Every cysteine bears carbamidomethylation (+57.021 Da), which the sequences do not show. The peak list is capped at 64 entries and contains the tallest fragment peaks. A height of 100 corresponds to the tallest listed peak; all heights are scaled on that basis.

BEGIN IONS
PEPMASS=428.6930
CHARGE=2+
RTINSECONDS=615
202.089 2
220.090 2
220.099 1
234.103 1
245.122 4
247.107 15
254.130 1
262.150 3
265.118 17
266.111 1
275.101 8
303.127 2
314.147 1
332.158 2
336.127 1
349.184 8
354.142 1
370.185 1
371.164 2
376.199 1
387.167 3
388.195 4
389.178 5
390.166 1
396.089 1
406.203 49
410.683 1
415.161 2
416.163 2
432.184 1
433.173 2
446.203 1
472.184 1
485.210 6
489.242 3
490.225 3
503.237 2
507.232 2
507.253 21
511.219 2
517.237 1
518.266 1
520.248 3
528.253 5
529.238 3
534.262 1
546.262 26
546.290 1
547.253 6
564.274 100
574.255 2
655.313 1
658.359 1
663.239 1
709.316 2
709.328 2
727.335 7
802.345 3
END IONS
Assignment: EYGTGSSR, probability 99%
Modified residues: none
Precursor mass error: -0.9 ppm
Explained intensity: 76%
Backbone bonds with an ion: 6 of 7
Protein's organism: Caulobacter vibrioides
Measured neutral mass: 855.371 Da
Peak assignments: y6 564.27 | y4 406.20 | y6-18 546.26 | y5 507.25 | a2 265.12 | y3 349.18 | b2-18 275.10 | y7 727.34 | y6-17 547.25 | y4-17 389.18 | y4-18 388.20 | y2-17 245.12 | y5-18 489.24 | y2 262.15 | y5-17 490.23 | b4-18 433.17 | y3-17 332.16 | y7-18 709.33 | y5(2+) 254.13

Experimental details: Taxonomy: Caulobacter vibrioides NA1000. The protease used was trypsin. Which instrument? timsTOF Pro.